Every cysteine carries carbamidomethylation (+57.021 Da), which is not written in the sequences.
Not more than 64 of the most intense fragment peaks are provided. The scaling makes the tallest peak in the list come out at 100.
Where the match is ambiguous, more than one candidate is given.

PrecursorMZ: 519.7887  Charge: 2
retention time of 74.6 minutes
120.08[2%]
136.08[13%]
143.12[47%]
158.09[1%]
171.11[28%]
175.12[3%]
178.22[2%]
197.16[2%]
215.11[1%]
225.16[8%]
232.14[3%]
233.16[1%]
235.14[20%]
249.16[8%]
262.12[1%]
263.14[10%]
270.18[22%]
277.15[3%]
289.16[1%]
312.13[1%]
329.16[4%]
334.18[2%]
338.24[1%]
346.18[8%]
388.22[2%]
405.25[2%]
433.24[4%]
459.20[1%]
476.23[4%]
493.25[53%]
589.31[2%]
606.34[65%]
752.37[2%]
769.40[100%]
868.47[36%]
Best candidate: GIVYIFNGR (99%)
Elemental formula: C49H75N13O12 | Monoisotopic mass: 1037.5658 Da | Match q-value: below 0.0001 | Protein match: Integrin alpha-V (ITGAV, P06756) | Position in protein: 401-409 | Species: Homo sapiens
Fragment ions: 769.40 is y6, 606.34 is y5, 493.25 is y4, 143.12 is a2, 868.47 is y7, 171.11 is b2, 270.18 is b3, 235.14 is int. VY-CO, 136.08 is Y immonium, 263.14 is int. VY, 249.16 is int. YI-CO, 346.18 is y3, 476.23 is y4-NH3, 329.16 is y3-NH3, 433.24 is b4, 277.15 is int. YI, 175.12 is y1, 232.14 is y2, 752.37 is y6-NH3, 405.25 is a4, 589.31 is y5-NH3, 120.08 is F immonium, 158.09 is y1-NH3, 262.12 is int. FN, 215.11 is y2-NH3

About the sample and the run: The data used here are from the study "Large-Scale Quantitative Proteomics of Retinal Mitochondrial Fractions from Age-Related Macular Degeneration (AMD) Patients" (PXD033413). The sample was prepared from Homo sapiens. The sample: material: retinal pigment epithelium, organelle-enriched fraction; clinical group: early AMD (Minnesota Grading System stage 2). Proteins were cut into peptides with trypsin. Mass spectrometer: Orbitrap Fusion Lumos.